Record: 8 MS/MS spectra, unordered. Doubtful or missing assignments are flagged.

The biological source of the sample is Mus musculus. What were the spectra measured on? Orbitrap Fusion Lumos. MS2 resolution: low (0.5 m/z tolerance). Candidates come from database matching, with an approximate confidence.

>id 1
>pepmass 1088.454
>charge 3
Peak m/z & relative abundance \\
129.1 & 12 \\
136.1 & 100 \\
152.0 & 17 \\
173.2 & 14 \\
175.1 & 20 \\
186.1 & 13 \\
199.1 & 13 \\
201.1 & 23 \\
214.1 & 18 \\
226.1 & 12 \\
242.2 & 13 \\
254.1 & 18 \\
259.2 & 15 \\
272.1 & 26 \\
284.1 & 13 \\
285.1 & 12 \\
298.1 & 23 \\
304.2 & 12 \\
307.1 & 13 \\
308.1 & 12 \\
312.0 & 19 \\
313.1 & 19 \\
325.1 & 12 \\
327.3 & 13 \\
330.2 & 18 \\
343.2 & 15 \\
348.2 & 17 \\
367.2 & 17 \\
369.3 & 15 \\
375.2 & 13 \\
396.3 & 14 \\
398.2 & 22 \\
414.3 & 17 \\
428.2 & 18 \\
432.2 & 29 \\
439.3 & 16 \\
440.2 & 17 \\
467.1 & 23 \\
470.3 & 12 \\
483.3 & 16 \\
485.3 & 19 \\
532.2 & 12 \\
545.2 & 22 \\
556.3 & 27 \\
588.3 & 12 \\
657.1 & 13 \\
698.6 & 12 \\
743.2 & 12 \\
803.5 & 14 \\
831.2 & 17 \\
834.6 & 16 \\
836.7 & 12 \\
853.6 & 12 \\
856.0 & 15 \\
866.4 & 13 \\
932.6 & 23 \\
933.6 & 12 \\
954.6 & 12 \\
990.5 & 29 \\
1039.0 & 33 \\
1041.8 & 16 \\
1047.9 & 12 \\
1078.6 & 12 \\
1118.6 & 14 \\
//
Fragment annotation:
- 175.1: y1
- 304.2: y2
- 375.2: y3
- 432.2: y4
- 545.2: y5
- 803.5: y7
- 932.6: y8
- 201.1: b2
- 272.1: b3
- 343.2: b4
- 485.3: b6
- 556.3: b7
- 254.1: b3-H2O
- 173.2: a2
- 414.3: b5 or y4-H2O
- 1118.6: y10 or a13
- 136.1: imm Y
- 933.6: y8 isotope
First choice: EAAAAAAPT[+79.9663]AGALYSGSEGDSESGEEEELGAER via the M+1 peak 20%; alternatively EAAAAAAPTAGALYSGSEGDS[+79.9663]ESGEEEELGAER via the M+1 peak 20%; alternatively EAAAAAAPTAGALYSGSEGDSES[+79.9663]GEEEELGAER via the M+1 peak 20%; alternatively EAAAAAAPTAGALYS[+79.9663]GSEGDSESGEEEELGAER via the M+1 peak 20%
Positional isomers that this scan does not fully resolve.

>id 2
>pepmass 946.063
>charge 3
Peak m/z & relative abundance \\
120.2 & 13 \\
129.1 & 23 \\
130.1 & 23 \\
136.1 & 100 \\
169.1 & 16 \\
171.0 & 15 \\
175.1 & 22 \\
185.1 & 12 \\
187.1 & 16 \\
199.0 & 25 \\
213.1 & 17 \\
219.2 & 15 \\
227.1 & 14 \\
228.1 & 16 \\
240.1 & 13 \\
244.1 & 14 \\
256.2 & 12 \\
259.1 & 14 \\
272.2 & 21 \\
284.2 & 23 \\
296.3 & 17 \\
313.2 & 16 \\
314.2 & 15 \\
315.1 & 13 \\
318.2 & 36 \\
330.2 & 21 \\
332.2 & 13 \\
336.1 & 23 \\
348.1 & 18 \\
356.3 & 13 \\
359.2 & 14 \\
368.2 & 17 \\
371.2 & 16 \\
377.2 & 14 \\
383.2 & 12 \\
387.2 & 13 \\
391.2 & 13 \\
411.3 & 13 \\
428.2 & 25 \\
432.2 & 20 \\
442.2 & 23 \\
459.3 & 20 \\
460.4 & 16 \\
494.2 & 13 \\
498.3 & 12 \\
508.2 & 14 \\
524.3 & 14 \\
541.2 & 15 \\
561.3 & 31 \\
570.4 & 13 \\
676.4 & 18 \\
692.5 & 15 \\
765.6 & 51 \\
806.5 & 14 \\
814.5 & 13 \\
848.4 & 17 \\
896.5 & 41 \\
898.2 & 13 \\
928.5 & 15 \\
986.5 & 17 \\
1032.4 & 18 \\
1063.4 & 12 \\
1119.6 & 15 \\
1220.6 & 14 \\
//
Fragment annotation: no assignments
First choice: unassigned

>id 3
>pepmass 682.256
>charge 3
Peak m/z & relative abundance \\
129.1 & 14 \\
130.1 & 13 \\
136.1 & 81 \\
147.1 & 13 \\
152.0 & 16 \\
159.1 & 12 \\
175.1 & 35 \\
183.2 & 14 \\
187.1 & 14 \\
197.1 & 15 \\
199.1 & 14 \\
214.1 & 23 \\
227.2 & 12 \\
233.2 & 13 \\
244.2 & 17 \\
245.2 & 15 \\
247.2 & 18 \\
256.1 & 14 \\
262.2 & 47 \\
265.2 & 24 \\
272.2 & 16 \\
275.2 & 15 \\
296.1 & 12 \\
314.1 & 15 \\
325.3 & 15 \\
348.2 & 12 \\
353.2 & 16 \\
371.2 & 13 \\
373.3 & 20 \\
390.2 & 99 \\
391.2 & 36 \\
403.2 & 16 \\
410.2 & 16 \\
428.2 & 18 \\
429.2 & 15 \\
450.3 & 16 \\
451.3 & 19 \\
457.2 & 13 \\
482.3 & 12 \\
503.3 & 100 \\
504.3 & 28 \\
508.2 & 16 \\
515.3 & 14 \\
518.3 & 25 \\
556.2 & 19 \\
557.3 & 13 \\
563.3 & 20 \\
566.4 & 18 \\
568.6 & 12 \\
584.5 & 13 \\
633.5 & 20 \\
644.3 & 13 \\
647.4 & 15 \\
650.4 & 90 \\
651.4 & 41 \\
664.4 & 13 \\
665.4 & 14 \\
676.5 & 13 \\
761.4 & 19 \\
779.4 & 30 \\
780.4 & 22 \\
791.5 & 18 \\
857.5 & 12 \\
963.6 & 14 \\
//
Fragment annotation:
- 175.1: y1
- 262.2: y2
- 390.2: y3
- 503.3: y4
- 650.4: y5
- 779.4: y6
- 214.1: b2
- 428.2: b9^2+
- 244.2: y2-H2O
- 647.4: y12-H3PO4^2+
- 197.1: b2-NH3
- 556.2: b6-H3PO4
- 353.2: a3
- 676.5: p-H2O^3+
- 391.2: y3 isotope
- 504.3: y4 isotope
- 651.4: y5 isotope
First choice: VNS[+79.9663]SGESGGES[+79.9663]DEFLQSR 45%; alternatively VNSS[+79.9663]GESGGES[+79.9663]DEFLQSR 35%; alternatively VNSSGES[+79.9663]GGES[+79.9663]DEFLQSR 20%
Positional isomers that this scan does not fully resolve.

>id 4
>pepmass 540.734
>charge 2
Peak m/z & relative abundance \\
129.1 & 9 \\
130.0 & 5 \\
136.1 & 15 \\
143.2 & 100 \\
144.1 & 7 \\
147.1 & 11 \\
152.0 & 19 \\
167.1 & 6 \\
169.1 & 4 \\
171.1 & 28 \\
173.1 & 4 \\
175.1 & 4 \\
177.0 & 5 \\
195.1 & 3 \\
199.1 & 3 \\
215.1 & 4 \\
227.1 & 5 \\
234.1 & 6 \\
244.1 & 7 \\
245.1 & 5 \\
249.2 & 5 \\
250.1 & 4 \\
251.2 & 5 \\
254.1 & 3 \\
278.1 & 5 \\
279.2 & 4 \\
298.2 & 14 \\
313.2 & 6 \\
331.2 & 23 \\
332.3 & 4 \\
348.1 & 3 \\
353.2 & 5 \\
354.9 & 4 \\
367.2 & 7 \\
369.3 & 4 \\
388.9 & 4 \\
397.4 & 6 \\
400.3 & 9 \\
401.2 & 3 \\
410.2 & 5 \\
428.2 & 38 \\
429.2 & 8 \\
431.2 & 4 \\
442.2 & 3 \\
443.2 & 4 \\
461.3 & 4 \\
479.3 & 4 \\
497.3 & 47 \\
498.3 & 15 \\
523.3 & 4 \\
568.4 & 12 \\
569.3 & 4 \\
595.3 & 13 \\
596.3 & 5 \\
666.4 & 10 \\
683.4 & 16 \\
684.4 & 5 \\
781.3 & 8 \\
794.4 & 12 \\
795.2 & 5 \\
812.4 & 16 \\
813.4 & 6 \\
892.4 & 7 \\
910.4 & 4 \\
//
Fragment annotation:
- 147.1: y1
- 234.1: y2
- 331.2: y3
- 595.3: y5
- 298.2: y5^2+
- 666.4: y6
- 781.3: y7
- 910.4: y8
- 171.1: b2
- 129.1: y1-H2O
- 313.2: y3-H2O
- 400.3: y4-H3PO4
- 497.3: y5-H3PO4
- 249.2: y5-H3PO4^2+
- 568.4: y6-H3PO4
- 683.4: y7-H3PO4
- 812.4: y8-H3PO4
- 892.4: y8-H2O
- 143.2: a2
- 401.2: y4-H3PO4 isotope
- 569.3: y6-H3PO4 isotope
- 596.3: y5 isotope
- 684.4: y7-H3PO4 isotope
- 813.4: y8-H3PO4 isotope
First choice: GLEDAPS[+79.9663]PSK 99%
Chemical formula: C42H70N11O20P | Share of listed intensity explained: 58%

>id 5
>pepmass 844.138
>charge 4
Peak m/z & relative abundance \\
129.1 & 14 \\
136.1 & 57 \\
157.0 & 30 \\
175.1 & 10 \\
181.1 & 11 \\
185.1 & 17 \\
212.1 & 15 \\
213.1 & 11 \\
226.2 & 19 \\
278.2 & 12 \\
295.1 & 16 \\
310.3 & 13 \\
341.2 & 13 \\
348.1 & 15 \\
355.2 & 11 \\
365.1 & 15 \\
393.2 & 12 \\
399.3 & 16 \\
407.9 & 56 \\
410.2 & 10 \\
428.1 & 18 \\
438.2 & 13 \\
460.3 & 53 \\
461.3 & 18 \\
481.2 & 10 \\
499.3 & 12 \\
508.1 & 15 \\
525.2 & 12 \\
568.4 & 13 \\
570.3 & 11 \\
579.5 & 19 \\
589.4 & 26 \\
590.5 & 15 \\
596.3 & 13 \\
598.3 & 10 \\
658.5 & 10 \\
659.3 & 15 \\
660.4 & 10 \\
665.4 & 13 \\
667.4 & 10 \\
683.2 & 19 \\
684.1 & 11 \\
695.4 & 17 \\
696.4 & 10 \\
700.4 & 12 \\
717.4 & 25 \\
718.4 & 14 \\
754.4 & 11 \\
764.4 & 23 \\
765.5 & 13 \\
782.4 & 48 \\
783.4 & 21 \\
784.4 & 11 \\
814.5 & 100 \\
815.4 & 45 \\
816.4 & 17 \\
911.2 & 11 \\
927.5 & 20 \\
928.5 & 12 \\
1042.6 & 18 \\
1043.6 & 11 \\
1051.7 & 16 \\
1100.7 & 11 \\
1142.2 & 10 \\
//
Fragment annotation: no assignments
First choice: unknown

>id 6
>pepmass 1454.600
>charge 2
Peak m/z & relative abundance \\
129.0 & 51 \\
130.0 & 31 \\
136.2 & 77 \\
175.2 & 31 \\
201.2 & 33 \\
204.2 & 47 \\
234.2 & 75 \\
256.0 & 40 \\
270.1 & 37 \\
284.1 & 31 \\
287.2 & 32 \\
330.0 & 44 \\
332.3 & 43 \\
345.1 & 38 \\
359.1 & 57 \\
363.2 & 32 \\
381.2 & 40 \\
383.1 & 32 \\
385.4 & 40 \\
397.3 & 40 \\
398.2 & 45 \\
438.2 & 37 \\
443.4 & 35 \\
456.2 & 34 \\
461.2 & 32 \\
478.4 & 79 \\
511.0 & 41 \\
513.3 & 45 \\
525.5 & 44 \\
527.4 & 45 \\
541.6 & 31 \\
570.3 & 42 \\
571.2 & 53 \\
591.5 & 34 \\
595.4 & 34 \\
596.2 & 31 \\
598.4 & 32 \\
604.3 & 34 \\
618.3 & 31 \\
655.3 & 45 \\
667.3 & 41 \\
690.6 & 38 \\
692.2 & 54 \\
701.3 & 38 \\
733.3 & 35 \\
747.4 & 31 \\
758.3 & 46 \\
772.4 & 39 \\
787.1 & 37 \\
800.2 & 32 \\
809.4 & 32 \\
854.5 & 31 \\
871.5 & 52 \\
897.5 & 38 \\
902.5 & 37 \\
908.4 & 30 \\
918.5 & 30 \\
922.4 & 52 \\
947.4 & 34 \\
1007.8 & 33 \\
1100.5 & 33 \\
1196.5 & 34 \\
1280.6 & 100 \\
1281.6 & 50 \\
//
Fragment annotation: no assignments
First choice: unidentified

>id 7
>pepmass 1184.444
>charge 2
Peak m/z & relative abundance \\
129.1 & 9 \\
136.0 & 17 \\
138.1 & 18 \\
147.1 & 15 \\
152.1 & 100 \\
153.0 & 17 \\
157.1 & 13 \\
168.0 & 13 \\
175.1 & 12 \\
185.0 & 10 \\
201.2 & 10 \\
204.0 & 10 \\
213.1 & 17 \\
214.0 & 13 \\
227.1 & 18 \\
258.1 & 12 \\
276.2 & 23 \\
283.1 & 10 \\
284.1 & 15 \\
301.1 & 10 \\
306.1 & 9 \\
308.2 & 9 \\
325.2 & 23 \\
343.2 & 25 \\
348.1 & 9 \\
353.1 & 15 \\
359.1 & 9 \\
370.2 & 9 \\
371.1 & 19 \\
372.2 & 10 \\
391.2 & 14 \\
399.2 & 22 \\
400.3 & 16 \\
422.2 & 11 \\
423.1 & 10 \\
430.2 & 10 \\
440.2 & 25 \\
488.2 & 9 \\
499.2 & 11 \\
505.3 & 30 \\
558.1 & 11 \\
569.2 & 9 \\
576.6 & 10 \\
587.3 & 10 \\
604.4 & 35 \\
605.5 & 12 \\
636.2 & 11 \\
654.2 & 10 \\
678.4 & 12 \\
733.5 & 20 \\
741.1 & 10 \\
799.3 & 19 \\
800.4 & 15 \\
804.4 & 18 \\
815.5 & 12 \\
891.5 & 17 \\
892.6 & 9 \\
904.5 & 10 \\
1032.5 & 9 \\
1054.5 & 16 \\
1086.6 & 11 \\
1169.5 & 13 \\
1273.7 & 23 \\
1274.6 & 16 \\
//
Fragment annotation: no assignments
First choice: not identified

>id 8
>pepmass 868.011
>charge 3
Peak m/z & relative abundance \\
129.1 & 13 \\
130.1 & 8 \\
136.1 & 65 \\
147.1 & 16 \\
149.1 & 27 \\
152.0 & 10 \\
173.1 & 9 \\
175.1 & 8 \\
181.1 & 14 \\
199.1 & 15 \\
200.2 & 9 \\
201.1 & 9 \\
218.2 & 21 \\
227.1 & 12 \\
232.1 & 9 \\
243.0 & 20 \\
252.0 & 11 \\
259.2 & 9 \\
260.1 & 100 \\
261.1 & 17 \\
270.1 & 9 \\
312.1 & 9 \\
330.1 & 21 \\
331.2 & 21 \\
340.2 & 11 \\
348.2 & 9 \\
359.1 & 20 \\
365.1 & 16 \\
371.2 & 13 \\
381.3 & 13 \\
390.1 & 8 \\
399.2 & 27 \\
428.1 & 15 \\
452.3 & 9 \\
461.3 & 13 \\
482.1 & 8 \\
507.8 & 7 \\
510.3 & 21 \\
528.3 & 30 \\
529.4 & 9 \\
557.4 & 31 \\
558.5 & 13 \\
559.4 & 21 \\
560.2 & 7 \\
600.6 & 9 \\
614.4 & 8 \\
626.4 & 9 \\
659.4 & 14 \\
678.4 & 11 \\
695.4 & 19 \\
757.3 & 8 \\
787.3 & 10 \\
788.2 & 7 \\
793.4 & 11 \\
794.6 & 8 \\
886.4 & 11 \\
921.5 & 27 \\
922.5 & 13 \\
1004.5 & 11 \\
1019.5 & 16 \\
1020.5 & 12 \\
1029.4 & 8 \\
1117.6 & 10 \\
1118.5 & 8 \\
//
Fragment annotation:
- 147.1: y1
- 218.2: y2
- 331.2: y3
- 557.4: y5
- 1117.6: y9
- 559.4: y9^2+
- 260.1: b2
- 359.1: b3
- 757.3: b7
- 886.4: b8
- 129.1: y1-H2O
- 626.4: y6-H3PO4
- 1019.5: y9-H3PO4
- 232.1: a2
- 793.4: y7-H3PO4 or y13^2+
- 558.5: y5 isotope
- 1118.5: y9 isotope
First choice: MQVPTAEEMSSLT[+79.9663]PES[+79.9663]S[+79.9663]PELAK 70%; alternatively MQVPTAEEMSS[+79.9663]LTPES[+79.9663]S[+79.9663]PELAK 15%; alternatively MQVPTAEEMS[+79.9663]SLTPES[+79.9663]S[+79.9663]PELAK 10%
Positional isomers that this scan does not fully resolve.